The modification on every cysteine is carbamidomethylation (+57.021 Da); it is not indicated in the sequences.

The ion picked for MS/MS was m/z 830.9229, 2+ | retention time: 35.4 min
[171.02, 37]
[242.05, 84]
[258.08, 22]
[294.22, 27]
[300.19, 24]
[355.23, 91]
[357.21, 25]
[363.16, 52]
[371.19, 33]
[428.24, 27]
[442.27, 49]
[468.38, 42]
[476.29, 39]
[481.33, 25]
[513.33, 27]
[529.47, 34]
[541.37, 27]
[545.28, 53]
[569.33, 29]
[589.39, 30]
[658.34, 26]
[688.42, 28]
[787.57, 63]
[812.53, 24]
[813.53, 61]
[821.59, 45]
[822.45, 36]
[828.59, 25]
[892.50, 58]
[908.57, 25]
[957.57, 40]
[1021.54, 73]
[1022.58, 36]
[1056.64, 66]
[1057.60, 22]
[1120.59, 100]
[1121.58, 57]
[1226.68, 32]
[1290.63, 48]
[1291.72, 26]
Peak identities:
y5 545.28
y6 658.34
y8 892.50
y9 1021.54
y10 1120.59
y12 1290.63
b2 171.02
b3 242.05
b4 371.19
b5 428.24
b6 541.37
a6 513.33
a9 812.53
y9 iso1 1022.58
y10 iso1 1121.58
y12 iso1 1291.72
Peptide: VAAEGIVEAYIHM[+15.9949]GGK (99%)
Calculated monoisotopic mass: 1659.8290 Da | Precursor mass error: +1.3 ppm | Share of listed intensity explained: 44% | Backbone bonds with an ion: 9 of 15 | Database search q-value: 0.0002 | Measured neutral mass: 1659.831 Da | Order not fixed by the main ion series: V1-A2, A9-Y10, H12-K16

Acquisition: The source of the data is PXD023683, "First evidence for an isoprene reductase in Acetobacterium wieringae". Recorded for this sample: organism: enrichment culture (Acetobacterium wieringae and Comamonas sp.); material: cells; medium: H2/bicarbonate minimal medium; treatment: isoprene; time: 10 days. Peptides were generated by digestion with trypsin. Mass spectrometer: Orbitrap Fusion Lumos. Fragmentation method: HCD. Fragment masses are of low resolution, good to about 0.5 m/z.